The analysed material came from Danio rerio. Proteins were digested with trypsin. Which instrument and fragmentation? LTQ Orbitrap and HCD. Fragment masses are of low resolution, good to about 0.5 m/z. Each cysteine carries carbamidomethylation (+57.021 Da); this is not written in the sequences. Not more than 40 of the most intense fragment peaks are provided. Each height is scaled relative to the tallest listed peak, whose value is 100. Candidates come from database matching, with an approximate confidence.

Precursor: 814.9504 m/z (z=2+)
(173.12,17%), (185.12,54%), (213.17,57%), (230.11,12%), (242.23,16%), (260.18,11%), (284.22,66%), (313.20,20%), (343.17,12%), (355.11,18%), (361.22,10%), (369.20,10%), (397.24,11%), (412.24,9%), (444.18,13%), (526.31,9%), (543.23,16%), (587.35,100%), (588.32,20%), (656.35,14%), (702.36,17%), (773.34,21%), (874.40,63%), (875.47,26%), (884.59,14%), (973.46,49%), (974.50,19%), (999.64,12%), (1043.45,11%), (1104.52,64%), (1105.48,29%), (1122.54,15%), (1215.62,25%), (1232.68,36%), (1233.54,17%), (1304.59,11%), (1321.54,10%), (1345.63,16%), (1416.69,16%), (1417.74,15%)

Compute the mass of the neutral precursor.
(m/z − 1.00728) × 2 = 1627.886 Da.

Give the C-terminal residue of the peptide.
Lysine, written K.

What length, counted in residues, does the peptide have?
15 amino acid residues.

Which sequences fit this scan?
VIALQMVTADPETIK (confidence 99%)

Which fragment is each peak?
185.12 [a2] | 213.17 [b2] | 242.23 [y2-H2O] | 260.18 [y2] | 284.22 [b3] | 343.17 [y3-H2O] | 361.22 [y3] | 369.20 [a4] | 397.24 [b4] | 587.35 [y5] | 588.32 [y5 13C] | 656.35 [b6] | 702.36 [y6] | 773.34 [y7] | 874.40 [y8] | 875.47 [y8 13C] | 973.46 [y9] | 974.50 [y9 13C] | 1104.52 [y10] | 1105.48 [y10 13C] | 1122.54 [b11-NH3] | 1215.62 [y11-NH3] | 1232.68 [y11] | 1233.54 [y11 13C] | 1345.63 [y12] | 1416.69 [y13] | 1417.74 [y13 13C]

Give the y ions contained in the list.
y2, y3, y5, y6, y7, y8, y9, y10, y11, y12 and y13.

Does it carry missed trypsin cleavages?
Zero missed sites.

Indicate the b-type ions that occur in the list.
b2, b3, b4 and b6.